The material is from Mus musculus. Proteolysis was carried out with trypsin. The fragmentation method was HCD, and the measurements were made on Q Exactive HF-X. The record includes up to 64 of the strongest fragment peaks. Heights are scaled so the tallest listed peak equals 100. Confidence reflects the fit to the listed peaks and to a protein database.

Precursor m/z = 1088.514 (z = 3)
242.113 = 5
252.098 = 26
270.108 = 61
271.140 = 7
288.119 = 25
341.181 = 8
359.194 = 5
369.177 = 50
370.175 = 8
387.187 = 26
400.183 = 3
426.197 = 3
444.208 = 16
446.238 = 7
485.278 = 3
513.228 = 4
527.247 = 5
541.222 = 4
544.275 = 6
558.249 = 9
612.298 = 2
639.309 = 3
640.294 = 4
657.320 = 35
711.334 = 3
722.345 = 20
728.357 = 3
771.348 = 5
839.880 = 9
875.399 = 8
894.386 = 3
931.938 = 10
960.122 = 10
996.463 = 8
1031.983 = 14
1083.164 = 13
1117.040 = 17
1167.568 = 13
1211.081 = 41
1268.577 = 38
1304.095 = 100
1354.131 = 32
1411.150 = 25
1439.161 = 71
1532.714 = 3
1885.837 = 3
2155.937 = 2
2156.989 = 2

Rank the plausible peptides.
[+42.0106]-ASSVGNVADSTGLAELAHREYQAGDFEAAER
Confidence: confident

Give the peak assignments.
446.238: y4, 722.345: y6, 894.386: y8, 771.348: y13(2+), 839.880: y14(2+), 875.399: y15(2+), 931.938: y16(2+), 996.463: y17(2+), 1031.983: y18(2+), 1117.040: y20(2+), 1167.568: y21(2+), 1211.081: y22(2+), 1268.577: y23(2+), 1304.095: y24(2+), 1439.161: y27(2+), 288.119: b3, 387.187: b4, 444.208: b5, 558.249: b6, 657.320: b7, 728.357: b8, 270.108: b3-H2O, 369.177: b4-H2O, 426.197: b5-H2O, 541.222: b6-NH3, 639.309: b7-H2O, 640.294: b7-NH3, 711.334: b8-NH3, 359.194: a4, 271.140: VGN internal, 400.183: NVAD internal

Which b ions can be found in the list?
b3, b4, b5, b6, b7 and b8.

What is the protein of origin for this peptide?
Isoform 2 of UDP-N-acetylglucosamine--peptide N-acetylglucosaminyltransferase 110 kDa subunit (Ogt, Q8CGY8-2), residues 2 to 32.

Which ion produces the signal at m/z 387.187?
You are looking at b4 at m/z 387.187, which corresponds to the first 4 residues (ASSV), charge 1+.